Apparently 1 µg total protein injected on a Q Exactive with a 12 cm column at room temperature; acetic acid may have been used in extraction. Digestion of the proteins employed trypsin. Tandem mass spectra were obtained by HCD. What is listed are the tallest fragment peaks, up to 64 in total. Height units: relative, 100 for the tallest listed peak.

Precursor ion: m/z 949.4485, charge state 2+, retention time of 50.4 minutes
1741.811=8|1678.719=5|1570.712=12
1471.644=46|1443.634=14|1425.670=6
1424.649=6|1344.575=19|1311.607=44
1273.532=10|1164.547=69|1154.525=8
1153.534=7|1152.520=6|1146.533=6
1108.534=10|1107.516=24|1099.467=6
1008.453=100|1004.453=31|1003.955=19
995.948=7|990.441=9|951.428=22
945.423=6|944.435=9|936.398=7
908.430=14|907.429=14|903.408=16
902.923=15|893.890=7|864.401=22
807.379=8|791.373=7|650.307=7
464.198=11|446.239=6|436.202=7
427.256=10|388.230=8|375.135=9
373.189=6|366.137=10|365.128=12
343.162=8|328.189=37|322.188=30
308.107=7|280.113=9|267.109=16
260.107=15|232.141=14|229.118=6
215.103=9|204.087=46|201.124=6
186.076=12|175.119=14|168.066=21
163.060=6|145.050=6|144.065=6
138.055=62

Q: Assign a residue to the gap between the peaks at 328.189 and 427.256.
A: Observed 99.067, residue mass 99.068, matched to valine (V).

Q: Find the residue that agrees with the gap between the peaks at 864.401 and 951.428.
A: The residue mass of serine (S) is 87.032, which matches the gap of 87.027.

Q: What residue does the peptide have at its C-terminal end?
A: That is arginine (R).

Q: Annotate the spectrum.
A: 175.119 y1 +R | 232.141 y2 +G | 388.230 y4 +GV | 807.379 y8 | 864.401 y9 +G | 951.428 y10 +S | 1008.453 y11 +G | 1107.516 y12 +V | 1164.547 y13 +G | 1311.607 y14 +F | 1471.644 y15 +C(cam) | 1570.712 y16 +V | 215.103 b2 +VD | 328.189 b3 +I | 427.256 b4 +V | 791.373 b7 +C(cam)FG | 990.441 y11-H2O | 1146.533 y13-H2O | 201.124 int. DI-CO | 229.118 int. DI | 260.107 int. VC(cam) | 280.113 int. C(cam)F-CO | 308.107 int. C(cam)F | 365.128 int. C(cam)FG | 373.189 int. IVC(cam) | 464.198 int. VC(cam)FG

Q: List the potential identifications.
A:
- VDIVC(cam)FGVGSGGTC(cam)TGVGR [firm]

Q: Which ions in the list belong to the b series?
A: b2, b3, b4 and b7.

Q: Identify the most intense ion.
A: You are looking at y11 at m/z 1008.453, which corresponds to the last 11 residues (GSGGTCTGVGR), charge 1+.